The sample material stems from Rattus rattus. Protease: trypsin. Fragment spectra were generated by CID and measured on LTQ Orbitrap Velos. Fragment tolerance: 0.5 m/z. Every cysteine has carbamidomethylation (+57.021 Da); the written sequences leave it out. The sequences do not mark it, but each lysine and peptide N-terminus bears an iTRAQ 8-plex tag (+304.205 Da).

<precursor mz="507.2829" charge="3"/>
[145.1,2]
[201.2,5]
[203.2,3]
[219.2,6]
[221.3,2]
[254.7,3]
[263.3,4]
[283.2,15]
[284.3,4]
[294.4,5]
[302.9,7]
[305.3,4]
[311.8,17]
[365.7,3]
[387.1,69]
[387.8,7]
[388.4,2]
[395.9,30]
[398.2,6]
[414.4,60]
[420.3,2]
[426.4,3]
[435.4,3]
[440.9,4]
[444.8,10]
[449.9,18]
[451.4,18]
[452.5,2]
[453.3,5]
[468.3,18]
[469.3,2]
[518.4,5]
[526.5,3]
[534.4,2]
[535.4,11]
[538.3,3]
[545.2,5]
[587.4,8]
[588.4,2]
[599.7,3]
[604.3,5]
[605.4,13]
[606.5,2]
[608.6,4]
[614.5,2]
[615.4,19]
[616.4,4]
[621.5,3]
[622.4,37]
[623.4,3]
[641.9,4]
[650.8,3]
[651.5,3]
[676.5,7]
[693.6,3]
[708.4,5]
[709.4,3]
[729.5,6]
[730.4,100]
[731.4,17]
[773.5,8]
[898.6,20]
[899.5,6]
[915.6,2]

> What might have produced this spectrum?
YFDPANGK
Chance of being right: 99%
Alternatives: none close

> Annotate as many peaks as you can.
y1 +K 451.4
y3 +NG 622.4
y3 2+ 311.8
y4 +A 693.6
y5 2+ +P 395.9
y6 2+ +D 453.3
b1 +Y 468.3
b2 +F 615.4
b3 +D 730.4
b4 2+ +P 414.4
b5 +A 898.6
b5 2+ 449.9
b7 2+ +NG 535.4
y3-NH3 605.4
a2 587.4
y1 M+1 452.5
b1 M+1 469.3
y3-NH3 M+1 606.5
b2 M+1 616.4
y3 M+1 623.4
b3 M+1 731.4
b5 M+1 899.5

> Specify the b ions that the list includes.
b1, b2, b3, b4, b5 and b7.